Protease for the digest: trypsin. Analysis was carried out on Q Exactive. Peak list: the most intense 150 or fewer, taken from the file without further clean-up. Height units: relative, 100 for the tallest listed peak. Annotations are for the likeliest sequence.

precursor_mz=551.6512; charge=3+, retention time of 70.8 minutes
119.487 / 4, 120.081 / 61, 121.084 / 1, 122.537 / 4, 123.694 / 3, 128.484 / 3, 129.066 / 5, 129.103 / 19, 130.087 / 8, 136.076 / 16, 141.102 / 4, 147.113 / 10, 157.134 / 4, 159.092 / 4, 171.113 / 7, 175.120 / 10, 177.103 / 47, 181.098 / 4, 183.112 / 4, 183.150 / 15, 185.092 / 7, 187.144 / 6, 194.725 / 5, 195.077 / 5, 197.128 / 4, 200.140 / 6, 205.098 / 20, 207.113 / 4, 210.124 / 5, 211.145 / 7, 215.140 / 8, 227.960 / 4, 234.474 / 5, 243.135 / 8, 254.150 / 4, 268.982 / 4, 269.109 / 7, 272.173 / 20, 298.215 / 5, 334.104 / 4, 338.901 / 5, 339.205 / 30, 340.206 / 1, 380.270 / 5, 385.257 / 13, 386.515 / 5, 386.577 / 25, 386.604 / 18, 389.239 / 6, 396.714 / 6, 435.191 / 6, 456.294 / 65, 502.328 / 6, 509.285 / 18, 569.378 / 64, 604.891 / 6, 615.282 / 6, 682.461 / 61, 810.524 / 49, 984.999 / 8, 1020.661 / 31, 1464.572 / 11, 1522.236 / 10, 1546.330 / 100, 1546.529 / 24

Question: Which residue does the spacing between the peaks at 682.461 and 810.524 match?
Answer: The step is 128.063; glutamine (Q) has residue mass 128.059 and matches it.

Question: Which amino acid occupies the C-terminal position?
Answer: Arginine, written R.

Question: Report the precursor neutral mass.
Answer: It is 1651.932 Da, since (m/z − 1.00728) × 3 gives that value.

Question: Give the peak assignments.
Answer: 175.12 y1 +R; 272.17 y2 +P; 385.26 y3 +I; 456.29 y4 +A; 569.38 y5 +L; 682.46 y6 +I; 810.52 y7 +Q; 1020.66 y9 +PI; 205.10 b2 +GF; 435.19 b4 +ET; 502.33 y9-NH3++; 615.28 b6-H2O; 177.10 a2; 183.15 int. PI-CO; 211.15 int. PI; 298.22 int. ILA; 339.21 int. PIQ; 120.08 imm F; 121.08 imm F M+1; 340.21 int. PIQ M+1

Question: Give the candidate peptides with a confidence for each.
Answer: GFETPTPIQILAIPR
Match probability: 0.99

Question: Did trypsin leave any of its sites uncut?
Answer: The peptide contains none.